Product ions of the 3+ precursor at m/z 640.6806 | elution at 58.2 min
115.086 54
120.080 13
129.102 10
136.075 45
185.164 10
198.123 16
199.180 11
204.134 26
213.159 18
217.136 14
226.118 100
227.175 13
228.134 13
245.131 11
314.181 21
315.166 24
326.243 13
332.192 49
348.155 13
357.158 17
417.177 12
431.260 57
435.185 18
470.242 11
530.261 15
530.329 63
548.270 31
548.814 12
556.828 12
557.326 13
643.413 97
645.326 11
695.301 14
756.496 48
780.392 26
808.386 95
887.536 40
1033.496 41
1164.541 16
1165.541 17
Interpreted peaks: 204.134: y2+ +GK, 332.192: y3+ +Q, 431.260: y4+ +V, 530.329: y5+ +V, 643.413: y6+ +I, 756.496: y7+ +I, 887.536: y8+ +M, 556.828: y10++ +PQ, 548.270: b5+, 645.326: b6+ +P, 808.386: b7+ +Y, 1033.496: b9+ +PQ, 1164.541: b10+ +M, 129.102: y1-H2O+, 314.181: y3-H2O+, 315.166: y3-NH3+, 530.261: b5-H2O+, 780.392: a7+, 185.164: IV-CO internal, 198.123: PQ-CO internal, 199.180: II-CO internal, 213.159: IV internal, 217.136: MI-CO internal, 226.118: PQ internal, 227.175: II internal, 228.134: VQ internal, 245.131: MI internal, 326.243: IIV internal, 348.155: PSY internal, 357.158: PQM internal, 435.185: PSYS internal, 470.242: PQMI internal, 695.301: PSYSPY internal, 136.075: immonium Y, 557.326: y10++ 13C, 1165.541: b10+ 13C
Proposed sequence: LPSYSPYPQMIIVVQGK
Reliability: 0.99
Modifications: none | Chemical formula: C90H142N20O24S | Precursor error: -1.4 ppm | Backbone bonds with an ion: 10 of 16 | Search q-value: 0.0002 | Taxon: Glycine max | Observed mass: 1919.020 Da | Cleavage: one end was not made by the enzyme

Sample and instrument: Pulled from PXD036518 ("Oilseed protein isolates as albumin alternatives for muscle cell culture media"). The study tests bulk oilseed protein isolates from rapeseed, cottonseed and soybean as cheap replacements for recombinant albumin in serum-free media for bovine muscle stem cells. The isolates were characterized by shotgun proteomics to relate their protein composition to their function in culture. Conditions of this sample: organism: Glycine max; material: soybean protein isolate; extract: alkaline extraction, acid precipitation, soluble at pH 7.2, ultrafiltration 3 kDa. Proteolytic enzyme: trypsin. The instrument was Orbitrap Exploris 480, and the fragmentation method was HCD.